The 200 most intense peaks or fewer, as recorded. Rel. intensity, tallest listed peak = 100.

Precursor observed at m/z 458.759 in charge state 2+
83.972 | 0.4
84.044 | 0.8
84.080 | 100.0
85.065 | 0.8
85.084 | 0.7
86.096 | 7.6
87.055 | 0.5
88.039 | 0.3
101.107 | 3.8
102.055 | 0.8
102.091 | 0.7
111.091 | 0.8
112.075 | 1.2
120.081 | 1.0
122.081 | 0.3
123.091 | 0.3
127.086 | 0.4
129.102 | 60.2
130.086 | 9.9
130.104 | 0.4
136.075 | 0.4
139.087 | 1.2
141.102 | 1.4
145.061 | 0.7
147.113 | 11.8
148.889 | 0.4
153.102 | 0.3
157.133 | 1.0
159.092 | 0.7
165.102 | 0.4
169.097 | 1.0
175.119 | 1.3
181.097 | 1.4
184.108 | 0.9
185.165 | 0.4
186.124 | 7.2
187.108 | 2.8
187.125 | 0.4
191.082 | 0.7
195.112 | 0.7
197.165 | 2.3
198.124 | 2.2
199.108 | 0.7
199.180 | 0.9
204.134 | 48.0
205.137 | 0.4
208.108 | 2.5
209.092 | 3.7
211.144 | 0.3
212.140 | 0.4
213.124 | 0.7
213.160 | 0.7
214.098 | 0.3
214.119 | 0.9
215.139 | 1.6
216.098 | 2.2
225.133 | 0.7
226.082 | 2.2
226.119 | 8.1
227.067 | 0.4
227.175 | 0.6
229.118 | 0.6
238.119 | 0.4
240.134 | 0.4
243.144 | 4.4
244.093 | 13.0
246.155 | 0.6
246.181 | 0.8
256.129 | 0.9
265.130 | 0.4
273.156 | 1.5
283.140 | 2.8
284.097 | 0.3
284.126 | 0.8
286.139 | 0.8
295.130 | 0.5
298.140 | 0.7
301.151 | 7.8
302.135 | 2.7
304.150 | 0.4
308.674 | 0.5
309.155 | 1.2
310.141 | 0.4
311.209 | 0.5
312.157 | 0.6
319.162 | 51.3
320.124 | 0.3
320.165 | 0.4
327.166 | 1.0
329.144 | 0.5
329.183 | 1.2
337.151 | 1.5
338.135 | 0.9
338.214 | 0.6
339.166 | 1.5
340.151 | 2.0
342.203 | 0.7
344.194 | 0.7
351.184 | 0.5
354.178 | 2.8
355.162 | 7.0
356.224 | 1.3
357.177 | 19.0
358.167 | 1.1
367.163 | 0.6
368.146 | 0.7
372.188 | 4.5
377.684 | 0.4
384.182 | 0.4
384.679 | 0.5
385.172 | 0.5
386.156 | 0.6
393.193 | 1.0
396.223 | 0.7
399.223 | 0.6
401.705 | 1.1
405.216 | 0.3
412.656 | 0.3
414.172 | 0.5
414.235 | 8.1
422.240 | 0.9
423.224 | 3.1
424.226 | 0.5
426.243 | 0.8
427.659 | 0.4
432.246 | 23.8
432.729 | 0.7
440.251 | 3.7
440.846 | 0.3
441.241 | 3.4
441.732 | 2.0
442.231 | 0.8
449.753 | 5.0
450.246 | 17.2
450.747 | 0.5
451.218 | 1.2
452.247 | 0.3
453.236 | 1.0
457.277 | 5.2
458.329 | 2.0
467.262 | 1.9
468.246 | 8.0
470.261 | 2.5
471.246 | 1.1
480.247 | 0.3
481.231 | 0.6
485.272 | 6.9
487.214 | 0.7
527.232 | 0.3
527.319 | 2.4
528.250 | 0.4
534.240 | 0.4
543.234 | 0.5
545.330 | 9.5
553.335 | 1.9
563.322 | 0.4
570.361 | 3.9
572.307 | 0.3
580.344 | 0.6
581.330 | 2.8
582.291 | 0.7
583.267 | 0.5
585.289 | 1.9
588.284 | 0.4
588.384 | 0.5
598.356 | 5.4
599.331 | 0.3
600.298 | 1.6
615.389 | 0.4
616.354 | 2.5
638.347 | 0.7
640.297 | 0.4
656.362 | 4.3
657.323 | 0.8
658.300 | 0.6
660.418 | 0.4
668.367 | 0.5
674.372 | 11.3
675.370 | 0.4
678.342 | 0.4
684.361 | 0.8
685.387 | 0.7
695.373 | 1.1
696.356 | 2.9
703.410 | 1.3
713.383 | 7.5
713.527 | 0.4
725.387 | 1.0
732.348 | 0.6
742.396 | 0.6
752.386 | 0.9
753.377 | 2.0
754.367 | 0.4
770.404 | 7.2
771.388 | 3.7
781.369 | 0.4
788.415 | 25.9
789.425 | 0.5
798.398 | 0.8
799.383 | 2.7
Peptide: EKNIEVGK - 55%
Fragment matches:
immonium E-H2O 84.044
immonium K-NH3 84.080
immonium K-NH3 M+1 85.084
immonium L/I 86.096
immonium N 87.055
immonium K 101.107
a1 102.055
y1-H2O 129.102
y1-NH3 130.086
y1-H2O M+1 130.104
y1 147.113
y2-H2O 186.124
y2-NH3 187.108
y2-H2O M+1 187.125
y2 204.134
y2 M+1 205.137
b2-H2O 240.134
int EVG 286.139
int NIE-H2O 339.166
int IEV 342.203
a3 344.194
b3-H2O 354.178
b3-NH3 355.162
int NIE 357.177
b3 372.188
int IEVG 399.223
y4-H2O 414.235
y4 432.246
precursor-H2O++ 449.753
precursor-NH3++ 450.246
precursor-NH3++ M+1 450.747
a4 457.277
b4-H2O 467.262
b4-NH3 468.246
b4 485.272
y5-H2O 527.319
y5 545.330
a6 685.387
b6-H2O 695.373
b6-NH3 696.356
b6 713.383
b7-NH3 753.377
b7 770.404

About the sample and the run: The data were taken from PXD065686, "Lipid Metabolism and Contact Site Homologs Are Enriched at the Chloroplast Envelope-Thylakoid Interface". The sample was taken from Lathyrus oleraceus. The sample: material: chloroplast membrane fraction; extract: sucrose gradient membrane fraction, in-gel tryptic digest. Digestion: trypsin. Source instrument: Orbitrap Eclipse.